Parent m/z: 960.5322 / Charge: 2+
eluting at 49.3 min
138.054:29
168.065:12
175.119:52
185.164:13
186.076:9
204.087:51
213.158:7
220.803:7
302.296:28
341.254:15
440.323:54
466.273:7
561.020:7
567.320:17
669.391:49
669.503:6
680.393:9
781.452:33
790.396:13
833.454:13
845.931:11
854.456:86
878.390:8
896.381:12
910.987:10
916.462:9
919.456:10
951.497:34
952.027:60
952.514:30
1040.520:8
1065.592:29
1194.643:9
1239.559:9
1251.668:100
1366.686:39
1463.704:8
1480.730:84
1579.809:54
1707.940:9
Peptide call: VLKVNDGEGQVTLTYKR (99%)
Mods: none
Error: +1.2 ppm
Matched intensity: 73%
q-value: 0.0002
Labelled peaks:
| m/z | ion |
|---|---|
| 175.119 | y1 |
| 466.273 | y3 |
| 567.320 | y4 |
| 680.393 | y5 |
| 781.452 | y6 |
| 1065.592 | y9 |
| 1194.643 | y10 |
| 1251.668 | y11 |
| 1366.686 | y12 |
| 1480.730 | y13 |
| 1579.809 | y14 |
| 790.396 | y14^2 |
| 854.456 | y15^2 |
| 910.987 | y16^2 |
| 213.158 | b2 |
| 341.254 | b3 |
| 440.323 | b4 |
| 669.391 | b6 |
| 1040.520 | b10 |
| 1463.704 | y13-17 |
| 845.931 | y15-17^2 |
| 185.164 | a2 |
| 952.027 | prec-17^2 |

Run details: The protease used was trypsin.